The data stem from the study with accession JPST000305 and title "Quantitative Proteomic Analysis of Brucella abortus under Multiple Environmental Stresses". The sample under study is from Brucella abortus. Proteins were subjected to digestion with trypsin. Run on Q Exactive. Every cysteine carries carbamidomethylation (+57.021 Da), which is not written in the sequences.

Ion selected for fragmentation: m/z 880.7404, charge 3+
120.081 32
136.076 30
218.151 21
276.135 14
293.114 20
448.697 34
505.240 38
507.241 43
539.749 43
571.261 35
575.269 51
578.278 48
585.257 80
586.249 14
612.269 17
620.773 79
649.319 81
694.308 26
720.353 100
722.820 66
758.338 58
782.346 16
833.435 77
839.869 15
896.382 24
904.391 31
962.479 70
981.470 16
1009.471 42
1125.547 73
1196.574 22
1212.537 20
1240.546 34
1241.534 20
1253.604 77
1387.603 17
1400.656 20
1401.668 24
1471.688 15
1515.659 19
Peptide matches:
1) TEHREENLCAFGAYELAAASSDAK (almost certain, 99%)
Formula: C111H170N32O41S | Theoretical neutral mass: 2639.1922 Da | Error: +2.7 ppm | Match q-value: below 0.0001
Peak assignments: 120.081 [immonium F] | 136.076 [immonium Y] | 218.151 [y2] | 276.135 [int AFG] | 293.114 [int YE] | 448.697 [b7(2+)] | 505.240 [b8(2+)] | 507.241 [y5] | 578.278 [y6] | 585.257 [b9(2+)] | 612.269 [b10-NH3(2+)] | 620.773 [b10(2+)] | 649.319 [y7] | 694.308 [b11(2+)] | 720.353 [y8] | 722.820 [b12(2+)] | 758.338 [b13(2+)] | 782.346 [b6] | 833.435 [y9] | 839.869 [b14(2+)] | 896.382 [b7] | 904.391 [b15(2+)] | 962.479 [y10] | 981.470 [a8] | 1009.471 [b8] | 1125.547 [y11] | 1196.574 [y12] | 1212.537 [a10] | 1240.546 [b10] | 1253.604 [y13] | 1387.603 [b11] | 1400.656 [y14] | 1401.668 [y14 M+1] | 1471.688 [y15] | 1515.659 [b13]